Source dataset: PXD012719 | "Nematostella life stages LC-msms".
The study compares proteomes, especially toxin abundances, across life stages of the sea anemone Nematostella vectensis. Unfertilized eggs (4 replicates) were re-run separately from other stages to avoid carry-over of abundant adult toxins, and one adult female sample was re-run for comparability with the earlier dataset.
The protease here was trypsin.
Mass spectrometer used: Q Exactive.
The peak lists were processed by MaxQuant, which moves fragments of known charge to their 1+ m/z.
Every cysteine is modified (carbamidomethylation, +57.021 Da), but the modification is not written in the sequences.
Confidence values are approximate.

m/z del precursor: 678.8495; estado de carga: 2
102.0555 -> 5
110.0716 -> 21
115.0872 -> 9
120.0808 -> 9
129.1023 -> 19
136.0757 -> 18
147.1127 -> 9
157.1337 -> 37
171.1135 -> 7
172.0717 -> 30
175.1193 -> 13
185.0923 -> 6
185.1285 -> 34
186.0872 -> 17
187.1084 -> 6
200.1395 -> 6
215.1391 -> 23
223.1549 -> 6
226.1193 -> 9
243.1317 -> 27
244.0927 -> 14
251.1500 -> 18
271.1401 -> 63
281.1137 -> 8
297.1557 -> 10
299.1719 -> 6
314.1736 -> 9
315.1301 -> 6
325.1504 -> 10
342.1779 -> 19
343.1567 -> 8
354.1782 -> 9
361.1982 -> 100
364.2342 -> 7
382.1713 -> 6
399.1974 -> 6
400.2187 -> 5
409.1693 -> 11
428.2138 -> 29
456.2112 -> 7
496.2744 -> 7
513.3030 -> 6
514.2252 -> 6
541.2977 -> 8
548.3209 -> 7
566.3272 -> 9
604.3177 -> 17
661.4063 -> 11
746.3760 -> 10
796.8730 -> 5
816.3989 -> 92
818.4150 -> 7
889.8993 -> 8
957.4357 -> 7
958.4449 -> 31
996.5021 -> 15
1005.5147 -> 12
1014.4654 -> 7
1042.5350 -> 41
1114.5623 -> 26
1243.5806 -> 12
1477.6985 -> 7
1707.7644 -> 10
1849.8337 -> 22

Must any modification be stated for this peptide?
No, none.

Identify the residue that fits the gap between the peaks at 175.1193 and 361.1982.
That is a gap of 186.0789, so it matches tryptophan (W) (residue mass 186.0793).

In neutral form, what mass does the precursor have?
First m/z − 1.00728, then × 2: 1355.684 Da.

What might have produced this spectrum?
LEANIPDKDWR (confidence 99%)

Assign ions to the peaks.
175.1193: y(1) +R | 361.1982: y(2) +W | 604.3177: y(4) +KD | 816.3989: y(6) +PD | 1114.5623: y(9) +ANI | 243.1317: b(2) +LE | 314.1736: b(3) +A | 428.2138: b(4) +N | 541.2977: b(5) +I | 996.5021: b(9) | 215.1391: a(2) | 400.2187: a(4) | 513.3030: a(5) | 299.1719: ANI internal | 315.1301: EAN internal | 456.2112: PDKD internal | 102.0555: immonium E

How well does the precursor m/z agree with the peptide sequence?
The m/z calculates to 678.8490, so the error is +0.8 ppm.

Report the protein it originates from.
Uncharacterized protein (NEMVEDRAFT_v1g239775, A7RPG7), residues 155 to 165.